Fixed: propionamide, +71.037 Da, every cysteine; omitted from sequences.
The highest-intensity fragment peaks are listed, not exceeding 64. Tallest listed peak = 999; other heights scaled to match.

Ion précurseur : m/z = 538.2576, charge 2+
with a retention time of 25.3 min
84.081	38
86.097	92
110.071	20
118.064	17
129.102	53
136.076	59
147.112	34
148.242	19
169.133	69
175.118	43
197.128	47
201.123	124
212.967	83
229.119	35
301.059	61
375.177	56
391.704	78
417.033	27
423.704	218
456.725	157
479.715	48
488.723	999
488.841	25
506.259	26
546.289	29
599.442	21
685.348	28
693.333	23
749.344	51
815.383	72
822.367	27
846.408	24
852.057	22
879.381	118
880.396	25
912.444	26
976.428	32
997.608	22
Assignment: VPGEM(ox)EIER
Chance of being right: 0.99
Mods: oxidation on M5 | Explained intensity: 61% | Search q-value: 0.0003 | Protein match: Cytoglobin (CYGB, E1BMU2) | Species: Bos taurus | Observed mass: 1074.501 Da
Fragment matches: 488.723 y(8) 2+; 456.725 y(8)-CH4SO 2+; 879.381 y(7); 86.097 immonium L/I; 815.383 y(7)-CH4SO; 169.133 a(2); 479.715 y(8)-H2O 2+; 197.128 b(2); 175.118 y(1); 976.428 y(8); 546.289 y(4); 822.367 y(6); 912.444 y(8)-CH4SO; 506.259 prec-CH4SO 2+; 693.333 y(5)

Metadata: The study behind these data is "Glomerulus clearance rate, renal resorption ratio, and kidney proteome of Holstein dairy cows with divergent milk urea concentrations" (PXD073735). The analysed material came from Bos taurus. Sample conditions: strain: German Holstein; material: kidney cortex and medulla; medium: total mixed ration, 15% crude protein. The protein sample was treated with trypsin for digestion. Spectrometer: Q Exactive HF.